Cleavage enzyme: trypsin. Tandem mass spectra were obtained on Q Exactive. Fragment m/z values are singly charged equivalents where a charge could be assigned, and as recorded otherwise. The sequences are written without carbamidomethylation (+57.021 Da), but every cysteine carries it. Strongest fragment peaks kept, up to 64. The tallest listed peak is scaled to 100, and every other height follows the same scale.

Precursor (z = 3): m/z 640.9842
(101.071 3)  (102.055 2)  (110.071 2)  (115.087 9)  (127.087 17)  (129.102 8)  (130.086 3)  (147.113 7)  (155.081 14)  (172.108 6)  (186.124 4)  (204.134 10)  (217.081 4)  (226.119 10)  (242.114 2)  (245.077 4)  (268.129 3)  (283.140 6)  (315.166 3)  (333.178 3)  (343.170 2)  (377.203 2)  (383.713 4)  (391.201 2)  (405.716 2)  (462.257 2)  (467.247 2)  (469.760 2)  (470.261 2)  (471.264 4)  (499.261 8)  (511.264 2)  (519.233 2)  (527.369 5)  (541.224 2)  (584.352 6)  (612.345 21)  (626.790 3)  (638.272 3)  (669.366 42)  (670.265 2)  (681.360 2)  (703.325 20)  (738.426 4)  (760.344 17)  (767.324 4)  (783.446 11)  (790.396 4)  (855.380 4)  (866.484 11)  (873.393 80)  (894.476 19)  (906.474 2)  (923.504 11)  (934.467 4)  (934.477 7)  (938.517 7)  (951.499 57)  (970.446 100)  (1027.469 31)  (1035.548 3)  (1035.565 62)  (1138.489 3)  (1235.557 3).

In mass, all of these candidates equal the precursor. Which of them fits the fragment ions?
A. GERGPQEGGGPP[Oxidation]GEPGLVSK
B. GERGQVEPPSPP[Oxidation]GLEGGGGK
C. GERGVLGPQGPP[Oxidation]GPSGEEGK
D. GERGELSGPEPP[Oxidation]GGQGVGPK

C: GERGVLGPQGPP[Oxidation]GPSGEEGK.

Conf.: fairly confident
Peaks accounted for: 101.07 is imm Q; 102.06 is imm E; 127.09 is internal GP-CO; 129.10 is y1-H2O; 130.09 is y1-NH3; 147.11 is y1; 155.08 is internal GP; 186.12 is y2-H2O; 204.13 is y2; 226.12 is internal PQ; 242.11 is internal GPS; 268.13 is internal GPP[Oxidation]; 283.14 is internal GPQ; 315.17 is y3-H2O; 333.18 is y3; 343.17 is b3; 383.71 is b8^2+; 467.25 is b10-H2O^2+; 471.26 is a5; 499.26 is b5; 541.22 is internal P[Oxidation]GPSGE; 584.35 is a6; 612.35 is b6; 626.79 is y13^2+; 669.37 is b7; 703.33 is y7; 760.34 is y8; 855.38 is y9-H2O; 866.48 is a9; 873.39 is y9; 894.48 is b9; 923.50 is a10; 934.48 is b10-NH3; 951.50 is b10; 970.45 is y10; 1027.47 is y11; 1138.49 is y12-NH3; 1235.56 is y13-NH3